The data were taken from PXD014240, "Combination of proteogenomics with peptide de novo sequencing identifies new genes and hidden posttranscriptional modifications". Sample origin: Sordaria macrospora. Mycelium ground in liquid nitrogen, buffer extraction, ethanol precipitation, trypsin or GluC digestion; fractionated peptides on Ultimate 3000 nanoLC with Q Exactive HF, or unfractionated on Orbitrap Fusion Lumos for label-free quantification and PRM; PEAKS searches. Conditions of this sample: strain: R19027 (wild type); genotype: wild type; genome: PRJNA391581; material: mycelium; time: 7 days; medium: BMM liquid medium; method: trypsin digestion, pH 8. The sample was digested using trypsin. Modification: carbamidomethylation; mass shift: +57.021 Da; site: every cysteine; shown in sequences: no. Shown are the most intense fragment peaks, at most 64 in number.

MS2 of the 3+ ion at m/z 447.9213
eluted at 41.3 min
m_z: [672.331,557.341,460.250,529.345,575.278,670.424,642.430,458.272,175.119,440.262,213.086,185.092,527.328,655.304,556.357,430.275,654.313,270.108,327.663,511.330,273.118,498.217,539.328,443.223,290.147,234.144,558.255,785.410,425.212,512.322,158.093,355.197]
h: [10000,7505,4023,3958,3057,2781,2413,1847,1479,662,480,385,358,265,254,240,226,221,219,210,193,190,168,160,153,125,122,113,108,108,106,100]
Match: RLTSVLPDGLDR
Conf.: 0.99
Theoretical neutral mass: 1340.7412 Da
Error: +0.6 ppm
Intensity explained: 96%
Protein: 2,2-dialkylglycine decarboxylase (SMACR_07315, A0A8S8ZDS0)
Observed mass: 1340.742 Da
Order not fixed by the main ion series: R1-S4, G9-L10
Interpreted peaks: y(1) = 175.119, y(2) = 290.147, y(4) = 460.250, y(5) = 575.278, y(6) = 672.331, y(7) = 785.410, b(4) = 458.272, b(5) = 557.341, b(6) = 670.424, y(1)-NH3 = 158.093, y(2)-NH3 = 273.118, y(4)-NH3 = 443.223, y(5)-NH3 = 558.255, y(6)-NH3 = 655.304, y(6)-H2O++ = 327.663, b(4)-H2O = 440.262, b(5)-H2O = 539.328, a(4) = 430.275, a(5) = 529.345, a(6) = 642.430, PD-CO internal = 185.092, PD internal = 213.086, PDG internal = 270.108, PDGLD internal = 498.217